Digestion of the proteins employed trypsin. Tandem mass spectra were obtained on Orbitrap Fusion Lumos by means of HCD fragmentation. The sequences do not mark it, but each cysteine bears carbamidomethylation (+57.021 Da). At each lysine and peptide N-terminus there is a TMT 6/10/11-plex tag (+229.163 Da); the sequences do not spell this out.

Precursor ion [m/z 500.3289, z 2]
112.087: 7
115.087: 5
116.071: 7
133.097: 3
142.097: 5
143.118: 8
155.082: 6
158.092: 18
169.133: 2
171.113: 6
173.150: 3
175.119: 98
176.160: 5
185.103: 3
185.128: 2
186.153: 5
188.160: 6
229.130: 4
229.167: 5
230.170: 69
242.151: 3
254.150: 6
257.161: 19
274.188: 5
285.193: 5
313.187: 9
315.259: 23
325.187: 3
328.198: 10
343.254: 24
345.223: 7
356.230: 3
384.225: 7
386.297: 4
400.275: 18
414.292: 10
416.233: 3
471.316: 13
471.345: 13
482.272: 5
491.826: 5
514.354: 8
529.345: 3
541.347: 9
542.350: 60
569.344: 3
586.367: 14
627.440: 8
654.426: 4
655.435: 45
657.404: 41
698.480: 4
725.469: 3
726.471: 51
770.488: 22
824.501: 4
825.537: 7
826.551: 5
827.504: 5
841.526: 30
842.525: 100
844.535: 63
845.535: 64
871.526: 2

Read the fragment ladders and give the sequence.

With a charge of 2+, the precursor at m/z 500.3289 amounts to 998.643 Da as a neutral molecule.

y series, read from the C-terminus, beginning at water plus a proton (19.018):
y1 175.119: +156.101 = R
y2 274.188: +99.069 = V
y3 345.223: +71.035 = A
y5 529.345: +184.122 = a gap that fits A + L/I (order open)
y6 586.367: +57.022 = G
y7 657.404: +71.037 = A
Delta mass, final y ion to intact peptide (MH+): 342.25 = L/I with the terminal +229.16

b series, N-terminal end first, starting from the mass of a proton (1.007):
b1 343.254: +342.247 = L/I with the terminal +229.16
b2 414.292: +71.038 = A
b3 471.316: +57.024 = G
b4 542.350: +71.034 = A
b5 655.435: +113.085 = L/I
b6 726.471: +71.036 = A
b7 825.537: +99.066 = V
Beyond the last b ion, up to the whole peptide (MH+, less water): 156.10 = R

This spectrum was matched to LAGAIAVR, which has a computed mass of 998.644 Da. These steps cannot tell L from I.

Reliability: almost certain, 99%
Annotated peaks:
112.087: R-NH3 immonium
143.118: internal-AV-CO
158.092: y1-NH3
171.113: internal-AV
175.119: y1
185.128: internal-AI
230.170: tag ion
242.151: internal-GAI
257.161: y2-NH3
274.188: y2
313.187: internal-AGAI
315.259: a1
328.198: y3-NH3
343.254: b1
345.223: y3
386.297: a2
414.292: b2
471.316: b3
514.354: a4
529.345: y5
542.350: b4
569.344: y6-NH3
586.367: y6
627.440: a5
655.435: b5
657.404: y7
698.480: a6
726.471: b6
825.537: b7
826.551: b7 isotope